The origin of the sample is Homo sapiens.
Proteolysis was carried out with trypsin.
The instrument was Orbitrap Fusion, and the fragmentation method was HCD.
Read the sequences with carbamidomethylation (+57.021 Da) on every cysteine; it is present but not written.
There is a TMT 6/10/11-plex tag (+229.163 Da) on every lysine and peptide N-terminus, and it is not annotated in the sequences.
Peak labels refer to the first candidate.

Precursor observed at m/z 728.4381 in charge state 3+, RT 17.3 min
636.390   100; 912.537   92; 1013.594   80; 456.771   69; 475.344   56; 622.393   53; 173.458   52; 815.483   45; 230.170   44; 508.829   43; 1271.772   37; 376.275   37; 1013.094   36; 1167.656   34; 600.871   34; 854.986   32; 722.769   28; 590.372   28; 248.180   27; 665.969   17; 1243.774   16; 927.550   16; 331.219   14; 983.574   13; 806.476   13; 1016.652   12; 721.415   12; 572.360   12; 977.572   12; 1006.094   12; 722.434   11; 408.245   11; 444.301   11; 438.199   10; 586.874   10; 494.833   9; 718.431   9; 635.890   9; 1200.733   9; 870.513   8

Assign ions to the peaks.
636.39 [b8(2+)], 912.54 [y6], 456.77 [y6(2+)], 475.34 [y2], 815.48 [y5], 230.17 [cleaved tag], 508.83 [b5(2+)], 1271.77 [b8], 376.28 [y1], 1167.66 [y9], 600.87 [b7(2+)], 854.99 [b12(2+)], 722.77 [precursor-17(3+)], 590.37 [y3], 1243.77 [a8], 331.22 [b1], 983.57 [y7], 806.48 [y11(2+)], 1016.65 [b5], 572.36 [b3], 722.43 [precursor-18(3+)], 408.25 [y5(2+)], 444.30 [b2], 438.20 [internal-PPQD], 718.43 [y4], 1200.73 [b7], 870.51 [y12(2+)]

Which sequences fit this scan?
TLQSKPSAPPQDVK [99%]

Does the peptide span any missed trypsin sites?
No.

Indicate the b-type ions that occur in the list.
b1, b2, b3, b5, b7, b8 and b12.

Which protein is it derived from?
Receptor-type tyrosine-protein phosphatase S (PTPRS, Q13332), residues 613 to 626.